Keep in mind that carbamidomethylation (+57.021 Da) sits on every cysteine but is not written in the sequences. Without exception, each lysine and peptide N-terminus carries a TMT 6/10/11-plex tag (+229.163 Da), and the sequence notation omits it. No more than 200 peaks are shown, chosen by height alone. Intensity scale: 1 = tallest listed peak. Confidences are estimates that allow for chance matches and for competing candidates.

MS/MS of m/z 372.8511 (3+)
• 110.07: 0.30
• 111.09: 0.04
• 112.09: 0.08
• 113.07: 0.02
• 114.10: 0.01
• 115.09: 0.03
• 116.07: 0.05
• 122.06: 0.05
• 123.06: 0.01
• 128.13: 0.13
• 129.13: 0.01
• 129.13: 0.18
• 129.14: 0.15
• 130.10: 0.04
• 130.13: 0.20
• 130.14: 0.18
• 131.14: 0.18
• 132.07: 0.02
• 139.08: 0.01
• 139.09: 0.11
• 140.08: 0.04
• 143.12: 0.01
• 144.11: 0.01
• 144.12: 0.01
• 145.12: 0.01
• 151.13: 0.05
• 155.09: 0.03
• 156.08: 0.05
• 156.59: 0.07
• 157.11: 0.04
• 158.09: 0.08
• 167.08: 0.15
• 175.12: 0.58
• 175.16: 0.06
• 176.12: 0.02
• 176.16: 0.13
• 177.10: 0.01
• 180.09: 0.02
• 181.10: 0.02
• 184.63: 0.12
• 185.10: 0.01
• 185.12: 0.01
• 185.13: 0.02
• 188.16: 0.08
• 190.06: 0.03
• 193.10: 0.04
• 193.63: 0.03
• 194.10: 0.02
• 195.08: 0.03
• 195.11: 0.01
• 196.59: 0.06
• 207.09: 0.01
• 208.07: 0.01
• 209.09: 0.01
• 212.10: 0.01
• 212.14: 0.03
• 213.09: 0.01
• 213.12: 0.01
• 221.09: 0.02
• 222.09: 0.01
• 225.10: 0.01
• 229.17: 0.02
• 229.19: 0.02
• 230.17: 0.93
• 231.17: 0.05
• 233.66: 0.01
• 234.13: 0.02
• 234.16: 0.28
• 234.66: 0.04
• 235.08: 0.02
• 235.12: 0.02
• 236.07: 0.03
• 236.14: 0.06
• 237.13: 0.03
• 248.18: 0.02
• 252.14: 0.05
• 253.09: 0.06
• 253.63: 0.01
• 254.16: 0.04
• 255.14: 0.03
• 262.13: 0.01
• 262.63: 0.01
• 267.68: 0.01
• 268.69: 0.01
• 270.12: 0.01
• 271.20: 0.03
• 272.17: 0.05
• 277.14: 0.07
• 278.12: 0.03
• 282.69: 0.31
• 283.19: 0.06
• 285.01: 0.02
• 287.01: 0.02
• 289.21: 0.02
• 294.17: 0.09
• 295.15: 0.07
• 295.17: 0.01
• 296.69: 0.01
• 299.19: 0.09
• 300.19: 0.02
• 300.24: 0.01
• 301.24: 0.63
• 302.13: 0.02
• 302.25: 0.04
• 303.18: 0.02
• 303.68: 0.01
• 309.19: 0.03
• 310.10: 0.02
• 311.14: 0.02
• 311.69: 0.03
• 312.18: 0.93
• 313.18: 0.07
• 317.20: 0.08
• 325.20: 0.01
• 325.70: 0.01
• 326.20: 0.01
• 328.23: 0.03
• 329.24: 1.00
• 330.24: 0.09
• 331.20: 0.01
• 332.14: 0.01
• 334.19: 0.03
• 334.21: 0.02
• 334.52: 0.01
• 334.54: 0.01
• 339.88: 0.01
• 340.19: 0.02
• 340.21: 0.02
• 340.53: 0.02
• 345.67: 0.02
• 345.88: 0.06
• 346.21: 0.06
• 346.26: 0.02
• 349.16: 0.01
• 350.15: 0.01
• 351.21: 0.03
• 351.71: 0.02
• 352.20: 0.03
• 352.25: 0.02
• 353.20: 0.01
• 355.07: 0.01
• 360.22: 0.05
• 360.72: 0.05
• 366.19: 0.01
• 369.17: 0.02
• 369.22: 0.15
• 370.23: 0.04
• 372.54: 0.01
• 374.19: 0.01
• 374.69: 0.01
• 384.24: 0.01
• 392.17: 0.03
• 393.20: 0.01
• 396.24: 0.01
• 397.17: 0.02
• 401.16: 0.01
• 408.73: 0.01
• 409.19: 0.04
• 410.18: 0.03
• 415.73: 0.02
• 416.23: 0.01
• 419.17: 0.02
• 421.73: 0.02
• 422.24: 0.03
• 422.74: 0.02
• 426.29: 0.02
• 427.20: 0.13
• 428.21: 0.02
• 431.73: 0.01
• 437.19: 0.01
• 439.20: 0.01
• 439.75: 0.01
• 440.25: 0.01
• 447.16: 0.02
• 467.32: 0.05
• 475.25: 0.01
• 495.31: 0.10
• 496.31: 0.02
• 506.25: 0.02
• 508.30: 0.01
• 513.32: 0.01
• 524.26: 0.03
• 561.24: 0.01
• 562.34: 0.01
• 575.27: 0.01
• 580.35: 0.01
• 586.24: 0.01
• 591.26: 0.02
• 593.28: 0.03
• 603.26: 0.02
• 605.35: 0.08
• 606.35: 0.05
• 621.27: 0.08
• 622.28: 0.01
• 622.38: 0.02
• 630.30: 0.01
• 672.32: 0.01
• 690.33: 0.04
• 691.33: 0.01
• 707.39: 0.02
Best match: VPS[Phospho]PDHR (very strong, 99%)
Modifications: phosphorylation on S3
Chemical formula: C42[13C]4H75N13[15N]O16P
Error: -1.2 ppm
Explained intensity: 59%
Cleavages seen: 6 of 6
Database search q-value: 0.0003
Organism: Homo sapiens
Neutral mass: 1115.531 Da
Order taken from the database: none
What each peak is: 110.07 is imm(H) | 112.09 is imm(R-NH3) | 128.13 is reporter | 129.13 is reporter | 129.13 is reporter | 129.14 is reporter | 130.13 is reporter | 130.14 is reporter | 131.14 is reporter | 156.59 is y2²⁺ | 157.11 is y1-H2O | 158.09 is y1-NH3 | 175.12 is y1 | 176.12 is y1 13C | 213.09 is internal PD | 225.10 is internal DH-CO | 230.17 is tag ion | 231.17 is tag ion 13C | 253.09 is internal DH | 253.63 is y4-H2O²⁺ | 262.63 is y4²⁺ | 294.17 is y2-H2O | 295.15 is y2-NH3 | 295.17 is y2-H2O 13C | 301.24 is a1 | 302.25 is a1 13C | 312.18 is y2 | 313.18 is y2 13C | 329.24 is b1 | 330.24 is b1 13C | 340.19 is p-H3PO4³⁺ | 340.53 is p-H3PO4³⁺ 13C | 345.67 is y6-H3PO4²⁺ | 350.15 is internal PDH | 409.19 is y3-H2O | 410.18 is y3-NH3 | 426.29 is b2 | 427.20 is y3 | 428.21 is y3 13C | 495.31 is b3-H3PO4 | 496.31 is b3-H3PO4 13C | 506.25 is y4-H2O | 524.26 is y4 | 690.33 is y6-H3PO4 | 691.33 is y6-H3PO4 13C | 707.39 is b5-H3PO4

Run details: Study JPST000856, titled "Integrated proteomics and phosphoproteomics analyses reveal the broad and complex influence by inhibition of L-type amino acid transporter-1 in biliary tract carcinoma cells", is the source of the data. This sample is of Homo sapiens origin. Sample details: strain: KKU-100; material: biliary tract cancer cells; extract: IMAC phosphopeptide enrichment. Enzyme: trypsin. Instrument of acquisition: Q Exactive.